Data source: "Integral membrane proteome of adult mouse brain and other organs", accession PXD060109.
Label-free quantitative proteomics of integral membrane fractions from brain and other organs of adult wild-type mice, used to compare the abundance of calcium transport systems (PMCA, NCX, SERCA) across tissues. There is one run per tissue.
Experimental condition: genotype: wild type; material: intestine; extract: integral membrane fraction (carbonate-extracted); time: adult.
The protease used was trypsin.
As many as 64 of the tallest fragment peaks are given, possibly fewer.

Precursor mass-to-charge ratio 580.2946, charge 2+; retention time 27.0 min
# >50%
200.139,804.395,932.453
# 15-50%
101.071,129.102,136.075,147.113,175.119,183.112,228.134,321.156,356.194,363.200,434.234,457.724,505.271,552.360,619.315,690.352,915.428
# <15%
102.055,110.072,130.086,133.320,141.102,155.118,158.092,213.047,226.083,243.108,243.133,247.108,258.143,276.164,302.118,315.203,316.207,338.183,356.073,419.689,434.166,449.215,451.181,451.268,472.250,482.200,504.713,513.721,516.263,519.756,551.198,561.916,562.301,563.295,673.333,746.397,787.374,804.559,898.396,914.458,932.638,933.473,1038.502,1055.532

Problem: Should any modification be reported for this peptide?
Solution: None to report.

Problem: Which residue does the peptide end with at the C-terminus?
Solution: It is arginine (R).

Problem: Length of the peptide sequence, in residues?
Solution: It has 11 residues.

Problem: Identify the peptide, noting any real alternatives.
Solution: NLQNANAASTR
Match confidence: 99%
Alternatives: nothing close

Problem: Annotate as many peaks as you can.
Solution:
- 804.395: y8
- 200.139: a2
- 932.453: y9
- 690.352: y7
- 619.315: y6
- 175.119: y1
- 228.134: b2
- 915.428: y9-NH3
- 457.724: y9-H2O++
- 505.271: y5
- 434.234: y4
- 101.071: Q immonium
- 363.200: y3
- 356.194: b3
- 338.183: b3-H2O
- 787.374: y8-NH3
- 243.108: internal QN
- 158.092: y1-NH3
- 276.164: y2
- 673.333: y7-NH3

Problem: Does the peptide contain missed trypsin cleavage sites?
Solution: Count: 0.